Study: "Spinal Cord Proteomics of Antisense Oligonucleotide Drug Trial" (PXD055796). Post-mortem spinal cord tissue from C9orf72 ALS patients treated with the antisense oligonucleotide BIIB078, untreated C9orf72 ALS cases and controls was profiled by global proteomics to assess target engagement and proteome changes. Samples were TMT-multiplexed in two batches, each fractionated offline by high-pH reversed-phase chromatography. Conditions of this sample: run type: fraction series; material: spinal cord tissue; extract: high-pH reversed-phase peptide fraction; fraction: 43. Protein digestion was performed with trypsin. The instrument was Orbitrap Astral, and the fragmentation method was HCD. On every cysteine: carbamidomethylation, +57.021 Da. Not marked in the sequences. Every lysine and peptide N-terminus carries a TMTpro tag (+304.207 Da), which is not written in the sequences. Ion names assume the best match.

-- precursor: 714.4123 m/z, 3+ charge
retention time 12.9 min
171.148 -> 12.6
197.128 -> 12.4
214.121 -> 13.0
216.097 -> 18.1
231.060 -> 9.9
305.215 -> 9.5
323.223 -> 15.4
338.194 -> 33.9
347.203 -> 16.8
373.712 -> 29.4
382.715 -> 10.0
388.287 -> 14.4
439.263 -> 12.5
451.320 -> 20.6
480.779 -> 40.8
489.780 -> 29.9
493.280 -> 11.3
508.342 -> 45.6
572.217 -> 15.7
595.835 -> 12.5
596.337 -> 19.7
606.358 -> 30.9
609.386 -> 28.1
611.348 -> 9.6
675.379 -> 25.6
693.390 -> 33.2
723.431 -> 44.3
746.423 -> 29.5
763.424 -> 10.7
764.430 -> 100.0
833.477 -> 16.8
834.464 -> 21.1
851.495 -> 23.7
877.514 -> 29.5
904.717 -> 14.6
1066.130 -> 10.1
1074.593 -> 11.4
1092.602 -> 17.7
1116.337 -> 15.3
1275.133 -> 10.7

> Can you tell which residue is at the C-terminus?
Lysine, symbol K.

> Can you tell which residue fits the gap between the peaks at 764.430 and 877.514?
The spacing comes out at 113.084. That corresponds to leucine or isoleucine (L/I), residue mass 113.084.

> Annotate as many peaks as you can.
451.320 (y1 +K), 508.342 (y2 +G), 609.386 (y3 +T), 723.431 (y4 +N), 851.495 (y5 +Q), 493.280 (b2 +GM), 606.358 (b3 +L), 693.390 (b4 +S), 764.430 (b5 +A), 877.514 (b6 +I), 1092.602 (b8 +TN), 833.477 (y5-H2O), 834.464 (y5-NH3), 675.379 (b4-H2O), 746.423 (b5-H2O), 1074.593 (b8-H2O), 214.121 (internal NV), 216.097 (internal TN), 305.215 (cleaved tag)

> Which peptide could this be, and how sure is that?
1) GMLSAITNVVQNTGK: 99%